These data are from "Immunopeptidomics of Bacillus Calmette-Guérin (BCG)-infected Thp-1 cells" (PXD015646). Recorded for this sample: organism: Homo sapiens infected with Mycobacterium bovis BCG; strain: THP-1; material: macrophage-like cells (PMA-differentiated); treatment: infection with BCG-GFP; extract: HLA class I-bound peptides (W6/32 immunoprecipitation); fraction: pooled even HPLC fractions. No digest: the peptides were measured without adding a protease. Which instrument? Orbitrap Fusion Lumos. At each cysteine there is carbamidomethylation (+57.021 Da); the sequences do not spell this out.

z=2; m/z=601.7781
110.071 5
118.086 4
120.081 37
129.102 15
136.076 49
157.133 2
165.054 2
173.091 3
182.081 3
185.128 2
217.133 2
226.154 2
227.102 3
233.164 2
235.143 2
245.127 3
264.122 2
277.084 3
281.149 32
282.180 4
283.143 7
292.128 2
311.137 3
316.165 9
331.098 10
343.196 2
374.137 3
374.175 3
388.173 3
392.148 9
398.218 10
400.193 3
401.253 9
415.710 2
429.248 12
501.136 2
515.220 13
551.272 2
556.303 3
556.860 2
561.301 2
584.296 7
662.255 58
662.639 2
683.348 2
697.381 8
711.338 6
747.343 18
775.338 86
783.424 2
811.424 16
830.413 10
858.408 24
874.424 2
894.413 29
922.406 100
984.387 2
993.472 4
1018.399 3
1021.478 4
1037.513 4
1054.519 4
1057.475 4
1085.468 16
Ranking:
1. RQDDM(+15.99)LFYV (confidence 99%)
Modifications: oxidation on M5; Monoisotopic mass: 1201.5438 Da; Error: -1.8 ppm; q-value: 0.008; Protein match: Uncharacterized protein KIAA0930 (KIAA0930, Q6ICG6); Location: 47-55; Neutral mass: 1201.542 Da; Order not shown by the fragments: R1-D3
Interpreted peaks: 118.086 (y1); 120.081 (Imm-F); 136.076 (Imm-Y); 281.149 (y2); 283.143 (int. FY-28); 311.137 (int. FY); 388.173 (b6^2); 400.193 (b3); 515.220 (b4); 662.255 (b5); 711.338 (b6-64); 747.343 (a6); 775.338 (b6); 858.408 (b7-64); 894.413 (a7); 922.406 (b7); 1021.478 (b8-64); 1057.475 (a8); 1085.468 (b8)